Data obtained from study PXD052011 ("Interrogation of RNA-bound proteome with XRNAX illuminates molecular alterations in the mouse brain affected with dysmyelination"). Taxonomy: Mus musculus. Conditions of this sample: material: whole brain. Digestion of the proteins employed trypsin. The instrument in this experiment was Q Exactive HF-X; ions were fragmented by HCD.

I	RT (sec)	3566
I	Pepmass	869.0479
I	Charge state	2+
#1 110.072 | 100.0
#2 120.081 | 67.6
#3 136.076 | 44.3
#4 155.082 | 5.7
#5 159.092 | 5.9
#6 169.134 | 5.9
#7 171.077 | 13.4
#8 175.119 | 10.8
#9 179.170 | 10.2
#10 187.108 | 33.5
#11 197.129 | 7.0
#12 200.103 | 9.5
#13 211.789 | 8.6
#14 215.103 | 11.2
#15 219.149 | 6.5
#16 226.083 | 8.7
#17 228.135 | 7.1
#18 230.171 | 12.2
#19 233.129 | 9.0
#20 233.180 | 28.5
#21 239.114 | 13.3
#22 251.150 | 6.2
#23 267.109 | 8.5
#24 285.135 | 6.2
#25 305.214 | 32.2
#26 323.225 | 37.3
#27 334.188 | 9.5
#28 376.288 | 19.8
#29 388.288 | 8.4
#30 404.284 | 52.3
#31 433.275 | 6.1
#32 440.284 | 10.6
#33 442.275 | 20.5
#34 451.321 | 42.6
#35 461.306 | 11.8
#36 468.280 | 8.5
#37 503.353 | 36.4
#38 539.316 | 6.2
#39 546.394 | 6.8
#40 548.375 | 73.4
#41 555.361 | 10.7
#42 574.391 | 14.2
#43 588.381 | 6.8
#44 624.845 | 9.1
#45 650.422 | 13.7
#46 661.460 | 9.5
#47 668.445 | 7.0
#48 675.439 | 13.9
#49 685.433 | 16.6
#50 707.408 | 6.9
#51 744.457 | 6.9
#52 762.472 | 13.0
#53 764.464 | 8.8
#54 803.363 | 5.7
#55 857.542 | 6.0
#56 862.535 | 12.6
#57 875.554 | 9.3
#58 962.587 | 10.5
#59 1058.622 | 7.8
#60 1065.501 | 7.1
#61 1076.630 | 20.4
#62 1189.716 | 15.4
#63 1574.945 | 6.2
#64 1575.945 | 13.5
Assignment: [+304.2071]-VGLTSISNLPK[+304.2071]
Confidence in the match: 0.99
Formula: C66[13C]14H139N15[15N]4O22
Monoisotopic mass: 1736.0693 Da
Share of listed intensity explained: 35%
Bond coverage: 10 of 10
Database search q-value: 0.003
Protein match: Acidic leucine-rich nuclear phosphoprotein 32 family member A (Anp32a, O35381)
Location: 52-62
Fragment matches: 305.214 -> whole tag, 376.288 -> a1, 404.284 -> b1, 451.321 -> y1, 461.306 -> b2, 546.394 -> a3, 548.375 -> y2, 574.391 -> b3, 661.460 -> y3, 675.439 -> b4, 744.457 -> b5-H2O, 762.472 -> b5, 857.542 -> b6-H2O, 862.535 -> y5, 875.554 -> b6, 962.587 -> b7, 1058.622 -> b8-H2O, 1076.630 -> b8, 1189.716 -> b9